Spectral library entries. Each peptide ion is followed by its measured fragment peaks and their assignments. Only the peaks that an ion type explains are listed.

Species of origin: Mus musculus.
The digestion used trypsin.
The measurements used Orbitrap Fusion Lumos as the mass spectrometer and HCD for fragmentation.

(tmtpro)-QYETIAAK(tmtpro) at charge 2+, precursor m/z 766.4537
BEGIN PEAKS
136.076	19% <imm(Y)>
305.215	39% <tag ion>
405.279	21% <a1>
433.273	95% <b1>
451.320	80% <y1>
522.358	62% <y2>
568.342	14% <a2>
593.395	100% <y3>
596.337	36% <b2>
697.386	12% <a3>
706.479	29% <y4>
725.380	64% <b3>
757.448	11% <precursor-H2O²⁺>
798.428	10% <a4>
807.527	43% <y5>
808.418	17% <b4-H2O>
826.428	90% <b4>
911.518	21% <a5>
921.500	26% <b5-H2O>
936.569	25% <y6>
939.513	77% <b5>
1010.550	84% <b6>
1081.587	46% <b7>
1099.631	42% <y7>
END PEAKS
Probability: 99%

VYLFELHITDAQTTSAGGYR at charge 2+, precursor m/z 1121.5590
BEGIN PEAKS
110.071	21% <imm(H)>
120.081	12% <imm(F)>
136.076	21% <imm(Y)>
175.119	10% <y1>
235.145	32% <a2>
263.139	69% <b2>
376.223	21% <b3>
390.203	20% <int. LFE>
553.268	12% <int. YLFE>
652.334	18% <b5>
812.392	18% <y8>
874.483	25% <a7>
902.480	27% <b7>
933.960	12% <y17²⁺>
1011.484	74% <y10>
1015.564	14% <b8>
1126.511	26% <y11>
1209.550	14% <y12-H2O>
1227.560	100% <y12>
1340.643	53% <y13>
1477.701	42% <y14>
END PEAKS
Probability: 99%